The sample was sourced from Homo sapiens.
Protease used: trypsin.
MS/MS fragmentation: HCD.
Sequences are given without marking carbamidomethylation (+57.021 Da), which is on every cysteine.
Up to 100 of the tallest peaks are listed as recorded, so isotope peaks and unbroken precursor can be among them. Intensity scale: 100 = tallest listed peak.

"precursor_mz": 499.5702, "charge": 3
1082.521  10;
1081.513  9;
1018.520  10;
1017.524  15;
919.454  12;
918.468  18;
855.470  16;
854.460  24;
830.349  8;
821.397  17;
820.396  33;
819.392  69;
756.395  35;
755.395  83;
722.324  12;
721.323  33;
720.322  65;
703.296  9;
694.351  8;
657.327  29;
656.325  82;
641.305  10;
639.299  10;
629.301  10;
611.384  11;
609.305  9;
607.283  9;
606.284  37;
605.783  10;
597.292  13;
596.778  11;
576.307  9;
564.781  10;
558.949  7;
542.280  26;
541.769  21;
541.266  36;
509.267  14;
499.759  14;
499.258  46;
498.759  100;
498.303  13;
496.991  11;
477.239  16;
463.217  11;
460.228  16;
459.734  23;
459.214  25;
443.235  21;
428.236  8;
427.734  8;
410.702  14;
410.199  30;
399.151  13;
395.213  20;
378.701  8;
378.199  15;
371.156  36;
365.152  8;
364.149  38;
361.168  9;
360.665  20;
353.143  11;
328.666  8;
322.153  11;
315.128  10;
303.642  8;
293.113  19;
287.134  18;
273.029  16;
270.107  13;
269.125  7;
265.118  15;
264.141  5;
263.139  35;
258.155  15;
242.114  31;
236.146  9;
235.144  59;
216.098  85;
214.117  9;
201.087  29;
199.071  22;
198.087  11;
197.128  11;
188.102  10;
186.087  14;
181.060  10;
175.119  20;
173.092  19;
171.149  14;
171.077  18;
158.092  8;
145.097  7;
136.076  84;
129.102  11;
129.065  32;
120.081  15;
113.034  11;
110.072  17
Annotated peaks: 110.07 -> immonium H, 120.08 -> immonium F, 136.08 -> immonium Y, 158.09 -> y1-NH3, 173.09 -> AE-CO internal, 175.12 -> y1, 186.09 -> NA internal, 188.10 -> a2, 198.09 -> b2-H2O, 199.07 -> b2-NH3, 201.09 -> AE internal, 214.12 -> VN internal, 216.10 -> b2, 235.14 -> YV-CO internal, 236.15 -> YV-CO internal M+1, 258.16 -> y2-CH4SO, 263.14 -> YV internal, 264.14 -> YV internal M+1, 265.12 -> EY-CO internal, 269.13 -> b3-H2O, 270.11 -> b3-NH3, 287.13 -> b3, 293.11 -> EY internal, 303.64 -> y4^2+, 315.13 -> NAE internal, 322.15 -> y2, 328.67 -> y5-CH4SO^2+, 360.67 -> y5^2+, 361.17 -> y5^2+ M+1, 364.15 -> AEY internal, 365.15 -> AEY internal M+1, 378.20 -> y6-CH4SO^2+, 378.70 -> y6-CH4SO^2+ M+1, 395.21 -> y3-CH4SO, 399.15 -> b4-NH3, 410.20 -> y6^2+, 410.70 -> y6^2+ M+1, 427.73 -> y7-CH4SO^2+, 428.24 -> y7-CH4SO^2+ M+1, 459.21 -> y3, 459.73 -> y7^2+, 463.22 -> AEYV internal, 509.27 -> y8-CH4SO^2+, 541.27 -> y8^2+, 541.77 -> y8^2+ M+1, 542.28 -> y4-CH4SO, 596.78 -> y9-H2O^2+, 605.78 -> y9^2+, 606.28 -> y4, 607.28 -> y4 M+1, 609.31 -> y10-CH4SO^2+, 641.31 -> y10^2+, 656.33 -> y5-CH4SO, 657.33 -> y5-CH4SO M+1, 703.30 -> y5-NH3, 720.32 -> y5, 721.32 -> y5 M+1, 722.32 -> y5 M+2, 755.40 -> y6-CH4SO, 756.40 -> y6-CH4SO M+1, 819.39 -> y6, 820.40 -> y6 M+1, 821.40 -> y6 M+2, 854.46 -> y7-CH4SO, 855.47 -> y7-CH4SO M+1, 918.47 -> y7, 1017.52 -> y8-CH4SO, 1018.52 -> y8-CH4SO M+1, 1081.51 -> y8, 1082.52 -> y8 M+1
Best hit: TNAEYVVNFHM(ox)R - 99%
Mods: oxidation on M11; Precursor mass error: +0.6 ppm; Matched intensity: 75%; Protein match: DET1 homolog (DET1, Q7L5Y6); Residues the ladder does not order: T1-N2